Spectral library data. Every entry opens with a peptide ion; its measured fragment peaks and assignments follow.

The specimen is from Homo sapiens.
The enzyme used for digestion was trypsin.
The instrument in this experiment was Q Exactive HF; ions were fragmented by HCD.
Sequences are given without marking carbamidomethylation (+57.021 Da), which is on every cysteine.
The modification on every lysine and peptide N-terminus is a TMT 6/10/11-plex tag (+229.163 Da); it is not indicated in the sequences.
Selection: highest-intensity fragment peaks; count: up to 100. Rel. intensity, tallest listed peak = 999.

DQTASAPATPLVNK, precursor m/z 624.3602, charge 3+
110.072:70
116.071:45
120.081:65
136.076:125
141.102:201 (int. AP-CO)
147.076:86
153.102:45
169.097:383 (int. AP)
173.092:72 (int. TA)
173.150:60
176.160:37
181.097:41
183.149:551 (int. PL-CO)
185.127:32
185.165:53
186.153:42
188.160:42
211.144:410 (int. PL)
224.139:52
226.118:44
229.167:44
230.170:999 (tag ion)
230.176:81
242.150:56
248.180:48
248.187:41
252.134:163 (int. PAT-H2O)
270.145:198 (int. PAT)
273.212:34
273.658:37
278.650:34
294.181:45 (int. TPL-H2O)
310.212:53 (int. PLV)
312.191:44 (int. TPL)
314.168:67
315.259:56
343.254:101
344.213:46
345.197:187 (b1)
348.679:77
357.684:80
362.223:33
375.272:32
376.276:480 (y1)
382.200:32
393.203:63
400.266:71 (y5²⁺)
444.302:44
445.261:73 (a2)
472.296:87
473.256:232 (b2)
473.292:136 (y2-NH3)
477.324:64
481.275:86
490.319:890 (y2)
495.272:91
530.277:46
546.308:89 (a3)
556.293:106 (b3-H2O)
559.330:33
572.361:46 (y3-NH3)
574.304:349 (b3)
589.387:786 (y3)
617.346:111 (a4)
627.330:58 (b4-H2O)
630.366:43
645.340:445 (b4)
646.365:65
654.409:32
658.361:121
696.354:49
702.471:265 (y4)
704.377:187 (a5)
714.362:487 (b5-H2O)
732.372:855 (b5)
737.383:35
757.404:92
771.446:46
775.414:207 (a6)
776.470:106
782.498:44 (y5-NH3)
785.399:374 (b6-H2O)
799.524:540 (y5)
803.409:729 (b6)
872.493:53
900.463:35 (b7)
900.571:43 (y6)
905.513:78
923.466:34
943.508:52 (a8)
961.543:91
971.501:145 (b8)
989.536:69
1018.598:60
1054.534:46 (b9-H2O)
1072.547:34 (b9)
1089.637:99
1090.634:140
1092.642:95
1093.643:226
Conf.: 99%